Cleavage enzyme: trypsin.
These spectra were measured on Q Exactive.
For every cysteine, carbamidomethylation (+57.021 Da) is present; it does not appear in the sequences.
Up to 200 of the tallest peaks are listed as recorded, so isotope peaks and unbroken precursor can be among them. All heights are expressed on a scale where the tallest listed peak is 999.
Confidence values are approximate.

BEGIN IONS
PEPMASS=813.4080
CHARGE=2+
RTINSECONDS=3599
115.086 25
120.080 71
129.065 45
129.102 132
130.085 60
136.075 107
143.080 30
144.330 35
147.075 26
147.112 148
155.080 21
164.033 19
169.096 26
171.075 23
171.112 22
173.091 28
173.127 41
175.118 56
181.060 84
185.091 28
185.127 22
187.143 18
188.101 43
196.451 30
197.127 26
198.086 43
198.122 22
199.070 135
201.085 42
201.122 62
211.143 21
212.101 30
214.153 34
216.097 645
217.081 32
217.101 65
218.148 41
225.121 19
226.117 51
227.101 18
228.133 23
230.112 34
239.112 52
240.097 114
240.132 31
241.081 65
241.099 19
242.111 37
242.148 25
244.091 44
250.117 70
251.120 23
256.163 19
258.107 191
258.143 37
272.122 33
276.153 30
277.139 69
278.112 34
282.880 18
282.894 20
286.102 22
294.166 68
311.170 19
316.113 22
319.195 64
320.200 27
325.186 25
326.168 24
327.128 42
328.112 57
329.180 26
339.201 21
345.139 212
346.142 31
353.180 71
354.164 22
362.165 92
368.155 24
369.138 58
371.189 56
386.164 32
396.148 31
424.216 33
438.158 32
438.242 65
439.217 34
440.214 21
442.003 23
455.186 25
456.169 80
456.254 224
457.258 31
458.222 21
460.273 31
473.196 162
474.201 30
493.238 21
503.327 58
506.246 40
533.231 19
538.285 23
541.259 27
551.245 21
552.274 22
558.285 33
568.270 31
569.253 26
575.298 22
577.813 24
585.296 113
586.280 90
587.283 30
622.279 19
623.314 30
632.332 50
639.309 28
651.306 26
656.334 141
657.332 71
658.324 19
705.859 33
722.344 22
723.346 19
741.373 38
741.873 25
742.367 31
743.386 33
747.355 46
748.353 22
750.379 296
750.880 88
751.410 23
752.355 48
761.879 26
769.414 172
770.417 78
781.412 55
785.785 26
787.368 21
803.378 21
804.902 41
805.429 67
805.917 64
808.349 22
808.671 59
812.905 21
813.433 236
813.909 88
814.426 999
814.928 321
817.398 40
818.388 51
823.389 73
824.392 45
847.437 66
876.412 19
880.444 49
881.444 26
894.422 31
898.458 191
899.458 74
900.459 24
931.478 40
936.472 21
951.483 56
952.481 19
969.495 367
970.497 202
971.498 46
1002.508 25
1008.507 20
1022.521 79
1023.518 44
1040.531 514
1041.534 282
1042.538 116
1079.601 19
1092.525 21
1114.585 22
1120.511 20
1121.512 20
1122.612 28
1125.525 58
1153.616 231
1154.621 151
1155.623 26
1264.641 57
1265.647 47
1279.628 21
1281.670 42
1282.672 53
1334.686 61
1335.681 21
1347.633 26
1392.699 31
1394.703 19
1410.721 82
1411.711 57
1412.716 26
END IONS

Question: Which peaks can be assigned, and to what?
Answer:
mz,ion
115.09,int(AA-CO)
129.10,y1-H2O
130.09,y1-NH3
143.08,int(AA)
147.11,y1
155.08,int(TA-H2O)
173.09,int(TA)
185.13,int(LA)
188.10,a2
198.09,b2-H2O
199.07,b2-NH3
201.09,int(AE)
201.12,y2-NH3
214.15,int(QL-CO)
216.10,b2
217.10,b2 isotope
218.15,y2
230.11,int(QE-CO)
239.11,int(HT)
240.10,int(QE-H2O)
241.10,int(QE-H2O) isotope
242.15,int(QL)
256.16,int(LAA)
258.11,int(QE)
272.12,int(AAE)
319.20,y3
320.20,y3 isotope
327.13,b3-H2O
328.11,b3-NH3
345.14,b3
346.14,b3 isotope
353.18,int(EQL-H2O)
368.16,int(EHT)
371.19,int(EQL)
386.16,int(QEQ)
438.24,y4-H2O
455.19,b4-H2O
456.17,b4-NH3
456.25,y4
457.26,y4 isotope
473.20,b4
474.20,b4 isotope
558.29,a5
568.27,b5-H2O
569.25,b5-NH3
585.30,y5
586.28,b5
587.28,b5 isotope
632.33,y12-H2O++
639.31,b6-H2O
656.33,y6
657.33,y6 isotope
705.86,y13++
751.41,y7-H2O
769.41,y7
770.42,y7 isotope
880.44,y8-H2O
881.44,y8-H2O isotope
898.46,y8
899.46,y8 isotope
900.46,y8 2nd isotope
951.48,y9-H2O
952.48,y9-H2O isotope
969.50,y9
970.50,y9 isotope
971.50,y9 2nd isotope
1022.52,y10-H2O
1023.52,y10-H2O isotope
1040.53,y10
1041.53,y10 isotope
1042.54,y10 2nd isotope
1153.62,y11
1154.62,y11 isotope
1155.62,y11 2nd isotope
1264.64,y12-NH3
1265.65,y12-NH3 isotope
1281.67,y12
1282.67,y12 isotope
1392.70,y13-H2O
1410.72,y13

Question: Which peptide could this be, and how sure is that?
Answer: SQEQLAAELAEHTAK
Confidence in the match: 99%
Other candidates: none